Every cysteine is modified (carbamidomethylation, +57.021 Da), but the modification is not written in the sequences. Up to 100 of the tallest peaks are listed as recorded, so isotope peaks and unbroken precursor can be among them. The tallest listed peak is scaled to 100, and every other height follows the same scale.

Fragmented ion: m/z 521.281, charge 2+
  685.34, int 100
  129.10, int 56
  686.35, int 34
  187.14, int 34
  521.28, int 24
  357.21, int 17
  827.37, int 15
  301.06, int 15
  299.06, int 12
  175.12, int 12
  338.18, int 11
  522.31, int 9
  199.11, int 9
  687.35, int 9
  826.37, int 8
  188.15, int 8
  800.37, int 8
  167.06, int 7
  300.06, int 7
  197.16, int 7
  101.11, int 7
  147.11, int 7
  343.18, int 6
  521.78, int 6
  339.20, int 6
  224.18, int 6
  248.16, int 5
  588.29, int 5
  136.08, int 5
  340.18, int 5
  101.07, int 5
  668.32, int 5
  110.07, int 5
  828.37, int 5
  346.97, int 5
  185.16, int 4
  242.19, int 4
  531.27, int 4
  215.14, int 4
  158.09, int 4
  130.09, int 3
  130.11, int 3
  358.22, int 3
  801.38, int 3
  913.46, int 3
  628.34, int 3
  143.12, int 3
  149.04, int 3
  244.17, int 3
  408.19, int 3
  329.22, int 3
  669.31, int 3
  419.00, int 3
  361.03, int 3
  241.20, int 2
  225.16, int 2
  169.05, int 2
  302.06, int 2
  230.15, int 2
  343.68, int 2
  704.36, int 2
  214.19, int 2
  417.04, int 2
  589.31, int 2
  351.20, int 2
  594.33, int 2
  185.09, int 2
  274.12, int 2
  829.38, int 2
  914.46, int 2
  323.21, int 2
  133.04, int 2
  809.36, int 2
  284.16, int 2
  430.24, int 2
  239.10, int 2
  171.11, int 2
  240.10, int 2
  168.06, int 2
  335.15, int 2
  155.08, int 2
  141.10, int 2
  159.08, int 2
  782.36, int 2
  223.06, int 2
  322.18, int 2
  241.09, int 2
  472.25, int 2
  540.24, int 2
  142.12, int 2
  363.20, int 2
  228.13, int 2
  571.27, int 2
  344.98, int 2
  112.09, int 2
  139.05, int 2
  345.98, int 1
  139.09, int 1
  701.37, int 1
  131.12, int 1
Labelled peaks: [(101.11, "a1"), (112.09, "imm R-NH3"), (133.04, "imm C(cam)"), (158.09, "y1-NH3"), (175.12, "y1"), (214.19, "a2"), (224.18, "b2-H2O"), (225.16, "b2-NH3"), (242.19, "b2"), (329.22, "a3"), (335.15, "y2"), (339.20, "b3-H2O"), (340.18, "b3-NH3"), (343.18, "y6++"), (343.68, "y6++ isotope"), (351.20, "internal PGPV"), (357.21, "b3"), (358.22, "b3 isotope"), (521.28, "precursor++"), (521.78, "precursor++ isotope"), (531.27, "y4"), (571.27, "y5-NH3"), (588.29, "y5"), (668.32, "y6-NH3"), (685.34, "y6"), (686.35, "y6 isotope"), (687.35, "y6 2nd isotope"), (782.36, "y7-H2O"), (800.37, "y7"), (801.38, "y7 isotope"), (913.46, "y8"), (914.46, "y8 isotope")]
Match: KLDPGPVCR
Est. probability: 0.99
Formula: C44H76N14O13S
Calculated monoisotopic mass: 1040.5437 Da
Cleavages seen: 7 of 8
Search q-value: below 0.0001
Protein match: PAS domain-containing protein (CHLRE_08g362100v5, A0A2K3DGM5)
Position in protein: 447-455

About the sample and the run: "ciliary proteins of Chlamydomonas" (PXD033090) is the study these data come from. Sample from Chlamydomonas reinhardtii. The proteins had been digested by trypsin. Fragment spectra were generated by HCD and measured on Q Exactive HF.